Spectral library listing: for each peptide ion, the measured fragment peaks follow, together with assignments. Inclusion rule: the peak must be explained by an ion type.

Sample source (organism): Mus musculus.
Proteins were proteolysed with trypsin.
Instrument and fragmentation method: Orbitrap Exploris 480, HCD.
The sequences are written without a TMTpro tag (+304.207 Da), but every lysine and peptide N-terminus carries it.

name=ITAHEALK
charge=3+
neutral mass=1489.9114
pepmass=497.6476
(173.0934 27) "internal TA";
(181.1096 21) "internal AH-CO";
(209.1048 40) "internal AH";
(239.1157 48) "internal HE-CO";
(249.1002 41) "internal HE-H2O";
(267.1109 88) "internal HE";
(305.2157 102) "tag ion";
(310.1532 17) "internal TAH";
(320.1378 42) "internal AHE-H2O";
(338.1481 34) "internal AHE";
(364.2277 326) "b4++";
(390.3058 64) "a1";
(418.3013 184) "b1";
(428.7495 288) "b5++";
(439.1968 17) "internal TAHE";
(442.2766 45) "y5-H2O++";
(451.2332 19) "internal HEAL";
(451.2798 47) "y5++";
(451.3231 370) "y1";
(464.2682 126) "b6++";
(501.3398 113) "b2-H2O";
(519.3503 360) "b2";
(562.3929 92) "a3";
(564.4085 255) "y2";
(572.3774 102) "b3-H2O";
(590.3880 999) "b3";
(635.4465 328) "y3";
(699.4532 30) "a4";
(727.4474 54) "b4";
(746.4796 37) "y4-H2O";
(764.4900 213) "y4";
(856.4911 29) "b5";
(901.5513 37) "y5";
(927.5295 32) "b6";
(1040.6115 18) "b7"
How sure: 0.99